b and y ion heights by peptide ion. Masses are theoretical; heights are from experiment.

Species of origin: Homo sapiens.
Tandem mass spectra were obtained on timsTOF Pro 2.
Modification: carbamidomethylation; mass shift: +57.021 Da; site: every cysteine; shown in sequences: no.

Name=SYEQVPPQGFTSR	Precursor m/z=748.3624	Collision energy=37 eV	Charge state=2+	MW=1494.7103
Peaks
(251.103 30) [b2]
(380.145 32) [b3]
(508.204 100) [b4]
(567.289 30) [y5]
(607.272 89) [b5]
(695.347 45) [y6]
(704.325 65) [b6]
(792.400 41) [y7]
(889.453 39) [y8]
(988.521 76) [y9]
(1116.580 30) [y10]

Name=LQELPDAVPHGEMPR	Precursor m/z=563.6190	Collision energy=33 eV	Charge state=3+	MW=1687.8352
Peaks
(242.150 31) [b2]
(272.172 10) [y2]
(363.671 10) [y6++]
(371.193 44) [b3]
(403.212 31) [y3]
(412.198 55) [y7++]
(484.277 28) [b4]
(497.250 17) [y9++]
(532.255 17) [y4]
(554.764 34) [y10++]
(589.276 51) [y5]
(603.290 36) [y11++]
(659.832 6) [y12++]
(724.354 25) [y13++]
(726.335 23) [y6]
(823.388 100) [y7]
(866.462 21) [b8]
(922.456 28) [y8]
(993.493 15) [y9]
(1108.520 8) [y10]
(1205.573 25) [y11]

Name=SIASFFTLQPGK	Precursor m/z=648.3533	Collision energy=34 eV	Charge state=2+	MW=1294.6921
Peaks
(542.330 100) [y5]
(754.377 64) [b7]
(790.446 86) [y7]
(1024.546 70) [y9]
(1095.583 97) [y10]

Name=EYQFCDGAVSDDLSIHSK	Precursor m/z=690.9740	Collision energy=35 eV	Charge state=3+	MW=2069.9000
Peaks
(293.113 66) [b2]
(371.204 41) [y3]
(421.172 62) [b3]
(501.249 56) [y9++]
(550.783 72) [y10++]
(568.240 31) [b4]
(571.320 57) [y5]
(672.326 58) [y13++]
(684.404 33) [y6]
(752.341 80) [y14++]
(799.431 73) [y7]
(825.875 81) [y15++]
(889.904 100) [y16++]
(900.319 6) [b7]
(914.458 59) [y8]
(962.905 85) [b17++]
(971.356 46) [b8]
(971.436 34) [y17++]
(1001.490 48) [y9]
(1100.558 59) [y10]

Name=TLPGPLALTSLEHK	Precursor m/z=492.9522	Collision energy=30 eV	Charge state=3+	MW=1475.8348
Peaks
(413.214 40) [y3]
(466.266 52) [b5]
(506.295 14) [y9++]
(554.822 85) [y10++]
(613.330 73) [y5]
(631.859 100) [y12++]
(714.378 99) [y6]
(827.462 66) [y7]
(898.499 47) [y8]
(1011.583 94) [y9]
(1064.635 17) [b11]

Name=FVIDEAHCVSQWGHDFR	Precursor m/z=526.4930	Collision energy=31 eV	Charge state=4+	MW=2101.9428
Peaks
(322.187 42) [y2]
(437.214 59) [y3]
(516.736 100) [y8++]
(566.270 59) [y9++]
(574.273 70) [y4]
(631.295 58) [y5]
(714.815 48) [y11++]
(750.333 66) [y12++]
(812.394 43) [b7]
(817.374 53) [y6]
(872.368 50) [y14++]
(945.433 46) [y7]
(1032.465 37) [y8]
(1131.533 13) [y9]

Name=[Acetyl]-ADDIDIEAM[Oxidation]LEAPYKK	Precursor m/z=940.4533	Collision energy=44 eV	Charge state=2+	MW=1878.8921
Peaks
(275.208 43) [y2]
(344.109 59) [b3]
(438.271 24) [y3]
(457.193 100) [b4]
(535.324 56) [y4]
(572.220 49) [b5]
(606.361 34) [y5]
(685.304 55) [b6]
(735.404 71) [y6]
(814.346 36) [b7]
(848.488 27) [y7]
(885.384 48) [b8]
(995.523 45) [y8]
(1066.560 48) [y9]
(1145.503 51) [b10]
(1195.603 18) [y10]
(1274.546 19) [b11]
(1423.714 46) [y12]

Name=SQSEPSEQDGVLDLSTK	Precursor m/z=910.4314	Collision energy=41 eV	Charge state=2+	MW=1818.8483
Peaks
(216.098 49) [b2]
(335.193 100) [y3]
(432.173 59) [b4]
(448.277 29) [y4]
(529.225 56) [b5]
(563.304 34) [y5]
(616.257 46) [b6]
(676.388 42) [y6]
(873.358 15) [b8]
(1075.563 34) [y10]
(1388.690 36) [y13]
(1485.670 21) [b14]

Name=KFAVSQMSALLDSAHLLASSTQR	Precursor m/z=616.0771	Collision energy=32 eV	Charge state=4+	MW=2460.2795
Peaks
(404.225 27) [y3]
(446.276 48) [b4]
(506.780 78) [y9++]
(578.289 53) [y5]
(585.815 67) [y11++]
(643.328 54) [y12++]
(649.326 100) [y6]
(661.367 49) [b6]
(756.412 39) [y14++]
(762.410 31) [y7]
(791.931 68) [y15++]
(792.407 29) [b7]
(835.447 60) [y16++]
(879.439 35) [b8]
(950.476 58) [b9]
(1012.553 49) [y9]
(1063.560 40) [b10]
(1083.591 12) [y10]